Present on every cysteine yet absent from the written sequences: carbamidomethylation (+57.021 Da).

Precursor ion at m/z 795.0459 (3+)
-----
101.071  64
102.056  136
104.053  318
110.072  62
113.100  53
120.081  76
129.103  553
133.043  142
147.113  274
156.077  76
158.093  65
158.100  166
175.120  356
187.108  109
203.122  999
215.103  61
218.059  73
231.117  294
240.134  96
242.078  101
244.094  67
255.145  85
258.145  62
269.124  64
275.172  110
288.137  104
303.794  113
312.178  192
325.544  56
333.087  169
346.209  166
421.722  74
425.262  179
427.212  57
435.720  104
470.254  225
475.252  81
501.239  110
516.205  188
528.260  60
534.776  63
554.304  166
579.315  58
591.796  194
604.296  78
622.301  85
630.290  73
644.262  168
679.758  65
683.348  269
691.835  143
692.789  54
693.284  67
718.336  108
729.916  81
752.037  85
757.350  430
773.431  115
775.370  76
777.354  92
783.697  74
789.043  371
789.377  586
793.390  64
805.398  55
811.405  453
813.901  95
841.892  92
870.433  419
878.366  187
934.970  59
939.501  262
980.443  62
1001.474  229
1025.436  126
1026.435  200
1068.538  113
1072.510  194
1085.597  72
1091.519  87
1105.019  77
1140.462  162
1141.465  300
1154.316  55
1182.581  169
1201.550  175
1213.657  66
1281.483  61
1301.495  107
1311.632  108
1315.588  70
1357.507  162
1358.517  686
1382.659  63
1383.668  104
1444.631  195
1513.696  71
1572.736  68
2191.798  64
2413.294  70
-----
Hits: {"ERDDQLLMAENEKQEELHR": "90%"}
Mods: none | Molecular formula: C97H159N31O37S | Calculated monoisotopic mass: 2382.1234 Da | Precursor error: -3.2 ppm | Share of listed intensity explained: 51% | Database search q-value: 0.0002 | Protein match: Rootletin-like isoform X1 (LOC116290534, A0A6P8HCS5) | Neutral mass: 2382.116 Da
Fragment matches: 101.071 (immonium Q) | 102.056 (a(1)) | 104.053 (immonium M) | 110.072 (immonium H) | 158.093 (y(1)-NH3) | 175.120 (y(1)) | 240.134 (int EK-H2O) | 244.094 (int DQ) | 258.145 (int EK) | 269.124 (b(2)-NH3) | 312.178 (y(2)) | 425.262 (y(3)) | 427.212 (b(7)-NH3 2+) | 435.720 (b(7) 2+) | 470.254 (y(7) 2+) | 501.239 (b(8) 2+) | 516.205 (b(4)) | 534.776 (y(8) 2+) | 554.304 (y(4)) | 591.796 (y(9) 2+) | 644.262 (b(5)) | 683.348 (y(5)) | 691.835 (y(11) 2+) | 752.037 (y(18) 3+) | 757.350 (b(6)) | 789.043 (p-H2O 3+) | 789.377 (p-NH3 3+) | 793.390 (y(6)-H2O) | 811.405 (y(6)) | 813.901 (y(13) 2+) | 841.892 (b(14)-H2O 2+) | 870.433 (b(7)) | 939.501 (y(7)) | 1001.474 (b(8)) | 1068.538 (y(8)) | 1072.510 (b(9)) | 1105.019 (b(18) 2+) | 1182.581 (y(9)) | 1201.550 (b(10)) | 1311.632 (y(10)) | 1315.588 (b(11)) | 1382.659 (y(11)) | 1383.668 (y(11) isotope) | 1444.631 (b(12)) | 1513.696 (y(12)) | 1572.736 (b(13))

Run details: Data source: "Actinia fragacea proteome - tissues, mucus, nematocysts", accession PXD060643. The sample material stems from Actinia fragacea. The protease here was trypsin. Instrument: Q Exactive HF (fragmentation by HCD).